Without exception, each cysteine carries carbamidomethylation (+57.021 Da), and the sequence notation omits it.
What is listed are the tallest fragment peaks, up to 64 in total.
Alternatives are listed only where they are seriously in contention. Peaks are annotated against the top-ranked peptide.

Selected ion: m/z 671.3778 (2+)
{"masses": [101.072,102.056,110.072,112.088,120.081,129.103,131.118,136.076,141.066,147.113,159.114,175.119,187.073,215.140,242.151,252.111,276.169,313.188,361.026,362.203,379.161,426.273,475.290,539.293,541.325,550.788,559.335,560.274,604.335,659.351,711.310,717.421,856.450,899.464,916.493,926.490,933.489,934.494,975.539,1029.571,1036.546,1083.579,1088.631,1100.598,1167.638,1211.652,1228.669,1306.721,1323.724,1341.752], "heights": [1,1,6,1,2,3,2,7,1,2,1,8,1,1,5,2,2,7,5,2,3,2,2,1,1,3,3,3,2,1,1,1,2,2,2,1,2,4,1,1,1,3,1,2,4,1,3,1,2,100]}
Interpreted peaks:
175.119	y1
559.335	y4
916.493	y7
1029.571	y8
1228.669	y10
242.151	b2
313.188	b3
426.273	b4
1167.638	b10
541.325	y4-H2O
899.464	y7-NH3
1083.579	y9-NH3
1211.652	y10-NH3
1341.752	p
101.072	imm. Q
102.056	imm. E
112.088	imm. R-NH3
Putative peptide: IQAIIEDIRDR (prob. 99%)
Molecular formula: C57H100N18O19; Precursor error: -0.1 ppm; Explained intensity: 68%; Bonds covered: 6 of 10; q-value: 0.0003; Protein: Protein translocase subunit SecA (secA, A0A6S5JML9); Measured neutral mass: 1340.741 Da

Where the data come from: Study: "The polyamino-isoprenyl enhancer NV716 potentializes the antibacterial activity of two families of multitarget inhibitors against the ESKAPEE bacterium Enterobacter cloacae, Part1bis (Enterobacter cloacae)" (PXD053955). Taxon: Enterobacter cloacae. Experimental condition: strain: ATCC 23355; material: cell lysate; extract: streptavidin enrichment of click-labelled proteins. Digested with trypsin. The experiment used Q Exactive Plus as its mass spectrometer. The peak lists were processed by MaxQuant, which moves fragments of known charge to their 1+ m/z.